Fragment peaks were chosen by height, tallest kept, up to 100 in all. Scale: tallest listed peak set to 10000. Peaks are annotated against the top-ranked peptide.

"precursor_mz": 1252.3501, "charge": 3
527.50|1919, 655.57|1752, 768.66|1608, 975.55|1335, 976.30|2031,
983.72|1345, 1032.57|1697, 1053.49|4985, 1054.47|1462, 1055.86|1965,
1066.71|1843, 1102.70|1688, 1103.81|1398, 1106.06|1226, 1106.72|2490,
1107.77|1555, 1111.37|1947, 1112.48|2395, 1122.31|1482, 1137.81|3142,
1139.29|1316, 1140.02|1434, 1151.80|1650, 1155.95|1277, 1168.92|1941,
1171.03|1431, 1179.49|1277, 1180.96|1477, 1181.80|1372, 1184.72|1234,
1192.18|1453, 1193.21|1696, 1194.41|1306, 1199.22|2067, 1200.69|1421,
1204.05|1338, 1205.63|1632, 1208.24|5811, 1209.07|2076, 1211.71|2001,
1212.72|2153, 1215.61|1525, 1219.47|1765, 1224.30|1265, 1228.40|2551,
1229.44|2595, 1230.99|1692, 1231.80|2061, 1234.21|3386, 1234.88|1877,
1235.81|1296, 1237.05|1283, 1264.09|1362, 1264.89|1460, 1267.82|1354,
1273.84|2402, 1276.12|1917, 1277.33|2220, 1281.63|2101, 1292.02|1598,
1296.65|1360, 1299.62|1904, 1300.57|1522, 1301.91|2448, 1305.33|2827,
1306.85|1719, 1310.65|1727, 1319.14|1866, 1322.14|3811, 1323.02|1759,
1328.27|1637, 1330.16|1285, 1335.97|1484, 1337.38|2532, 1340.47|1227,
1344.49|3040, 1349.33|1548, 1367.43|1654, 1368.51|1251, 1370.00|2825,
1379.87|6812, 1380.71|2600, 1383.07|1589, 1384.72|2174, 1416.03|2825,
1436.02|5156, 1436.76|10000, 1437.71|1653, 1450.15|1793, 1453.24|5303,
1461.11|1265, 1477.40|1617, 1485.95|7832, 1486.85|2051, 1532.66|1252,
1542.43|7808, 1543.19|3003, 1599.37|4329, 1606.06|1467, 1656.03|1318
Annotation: no assignments
Interpretation: unknown
Measured neutral mass: 3754.028 Da

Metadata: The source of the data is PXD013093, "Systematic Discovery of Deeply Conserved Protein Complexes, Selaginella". Taxonomy: Selaginella moellendorffii. The digesting enzyme was trypsin. Data were collected on Orbitrap Fusion Lumos. Expect fragment mass errors of up to 0.5 m/z.